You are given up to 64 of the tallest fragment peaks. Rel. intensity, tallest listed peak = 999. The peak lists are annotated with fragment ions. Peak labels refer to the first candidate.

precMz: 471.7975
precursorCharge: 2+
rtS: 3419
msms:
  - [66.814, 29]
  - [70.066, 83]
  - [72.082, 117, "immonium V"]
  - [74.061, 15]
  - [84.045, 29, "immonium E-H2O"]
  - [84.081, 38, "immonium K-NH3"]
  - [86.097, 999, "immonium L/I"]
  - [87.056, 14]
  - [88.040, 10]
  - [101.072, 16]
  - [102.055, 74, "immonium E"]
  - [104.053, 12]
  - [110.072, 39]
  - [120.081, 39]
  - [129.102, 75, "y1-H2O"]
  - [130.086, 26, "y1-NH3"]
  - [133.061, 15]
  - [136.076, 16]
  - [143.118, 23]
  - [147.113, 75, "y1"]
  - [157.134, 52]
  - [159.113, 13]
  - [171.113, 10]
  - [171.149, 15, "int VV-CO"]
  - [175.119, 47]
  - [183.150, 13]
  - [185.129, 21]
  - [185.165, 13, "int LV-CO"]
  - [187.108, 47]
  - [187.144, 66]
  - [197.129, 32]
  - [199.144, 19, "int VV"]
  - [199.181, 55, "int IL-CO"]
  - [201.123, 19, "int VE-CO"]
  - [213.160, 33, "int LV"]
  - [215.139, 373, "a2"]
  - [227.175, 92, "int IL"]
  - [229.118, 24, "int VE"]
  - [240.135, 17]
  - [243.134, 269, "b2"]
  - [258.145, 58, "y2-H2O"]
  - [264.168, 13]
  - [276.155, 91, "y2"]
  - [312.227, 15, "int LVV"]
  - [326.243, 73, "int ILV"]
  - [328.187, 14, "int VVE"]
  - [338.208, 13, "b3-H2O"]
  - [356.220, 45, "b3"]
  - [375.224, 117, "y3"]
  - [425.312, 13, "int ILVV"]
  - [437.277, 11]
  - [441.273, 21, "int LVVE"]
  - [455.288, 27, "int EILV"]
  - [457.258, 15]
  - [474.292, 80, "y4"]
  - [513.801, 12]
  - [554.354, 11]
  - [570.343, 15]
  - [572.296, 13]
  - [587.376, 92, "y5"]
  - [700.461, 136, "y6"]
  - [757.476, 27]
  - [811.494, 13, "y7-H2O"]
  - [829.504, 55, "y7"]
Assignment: LEILVVEK
Estimated confidence: almost certain
Modified residues: none | Formula: C44H79N9O13 | Calculated monoisotopic mass: 941.5797 Da | Error: +0.8 ppm | Cleavages seen: 7 of 7 | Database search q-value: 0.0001 | Organism: Myxococcus xanthus | Neutral mass: 941.580 Da | Order taken from the database: none

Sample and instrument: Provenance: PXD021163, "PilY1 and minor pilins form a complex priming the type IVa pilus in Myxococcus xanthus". Source organism: Myxococcus xanthus DK 1622. Sample details: strain: DK1622 derivative. Proteins were cut into peptides with trypsin. The instrument in this experiment was Q Exactive.